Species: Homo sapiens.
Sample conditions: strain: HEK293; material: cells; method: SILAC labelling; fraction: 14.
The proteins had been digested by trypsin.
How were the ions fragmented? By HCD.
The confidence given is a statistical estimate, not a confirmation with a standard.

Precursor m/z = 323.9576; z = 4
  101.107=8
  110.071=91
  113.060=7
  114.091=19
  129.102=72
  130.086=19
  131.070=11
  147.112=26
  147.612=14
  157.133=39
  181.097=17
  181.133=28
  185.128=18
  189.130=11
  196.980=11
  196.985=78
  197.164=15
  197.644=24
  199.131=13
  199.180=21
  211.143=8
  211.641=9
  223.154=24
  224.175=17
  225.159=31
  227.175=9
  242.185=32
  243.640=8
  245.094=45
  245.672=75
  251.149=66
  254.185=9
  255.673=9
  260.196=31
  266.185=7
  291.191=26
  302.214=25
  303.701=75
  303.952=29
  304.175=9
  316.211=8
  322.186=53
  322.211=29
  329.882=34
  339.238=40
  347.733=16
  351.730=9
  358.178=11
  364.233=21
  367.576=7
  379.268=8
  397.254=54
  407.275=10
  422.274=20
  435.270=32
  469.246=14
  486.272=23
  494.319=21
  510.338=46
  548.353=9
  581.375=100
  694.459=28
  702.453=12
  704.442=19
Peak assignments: y1 147.11 | y2 260.20 | y3 397.25 | y3^2 199.13 | y4 510.34 | y4^2 255.67 | y5 581.38 | y5^2 291.19 | y6 694.46 | y6^2 347.73 | b2 242.19 | b3 339.24 | b4 486.27 | b4^2 243.64 | y1-18 129.10 | y1-17 130.09 | b2-18 224.18 | b2-17 225.16 | b3-17 322.21 | b4-64 422.27 | b4-17 469.25 | a1 101.11 | ALH internal 322.19 | LPM[Oxidation] internal 358.18 | LHL internal 364.23 | LALH internal 435.27 | Imm-H 110.07
Candidate sequences:
- KLPM[Oxidation]ILALHLK: 0.99
PTMs: oxidation on M4 | Calculated mass: 1291.8050 Da | Bond coverage: 9 of 10 | Order not shown by the fragments: K1-L2